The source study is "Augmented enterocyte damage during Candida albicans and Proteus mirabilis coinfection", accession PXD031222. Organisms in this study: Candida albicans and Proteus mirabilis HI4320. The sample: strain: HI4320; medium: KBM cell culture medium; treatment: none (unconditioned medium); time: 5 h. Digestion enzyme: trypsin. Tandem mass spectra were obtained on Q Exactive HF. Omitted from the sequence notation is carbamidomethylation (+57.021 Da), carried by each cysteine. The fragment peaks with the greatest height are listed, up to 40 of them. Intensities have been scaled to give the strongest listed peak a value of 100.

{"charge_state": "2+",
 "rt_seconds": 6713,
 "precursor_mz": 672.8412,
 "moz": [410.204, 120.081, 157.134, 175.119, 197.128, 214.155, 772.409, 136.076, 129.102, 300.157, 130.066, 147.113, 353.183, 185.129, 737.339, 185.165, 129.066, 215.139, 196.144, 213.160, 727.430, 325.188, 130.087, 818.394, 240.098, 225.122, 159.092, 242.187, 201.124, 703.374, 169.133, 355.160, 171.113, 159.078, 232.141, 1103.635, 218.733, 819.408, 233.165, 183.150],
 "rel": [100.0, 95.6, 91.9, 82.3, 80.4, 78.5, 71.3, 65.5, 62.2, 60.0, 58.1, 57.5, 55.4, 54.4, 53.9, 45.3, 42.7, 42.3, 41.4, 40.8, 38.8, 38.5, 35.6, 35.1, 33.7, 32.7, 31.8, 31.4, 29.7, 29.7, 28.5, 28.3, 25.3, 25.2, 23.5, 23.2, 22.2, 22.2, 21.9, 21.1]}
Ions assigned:
175.119	y1
232.141	y2
240.098	b2
325.188	a3
353.183	b3
410.204	b4
737.339	y7
772.409	y8-CH4SO
What it could be:
- [Gln->pyro-Glu]-QQIGVVGM[Oxidation]AVMGR [0.70]
- [Gln->pyro-Glu]-QQIGVVGMAVM[Oxidation]GR [0.30]
Protein match: 6-phosphogluconate dehydrogenase, decarboxylating (gnd, B4ESZ4)
Location: 4-16
Species: Proteus mirabilis
Observed mass: 1343.668 Da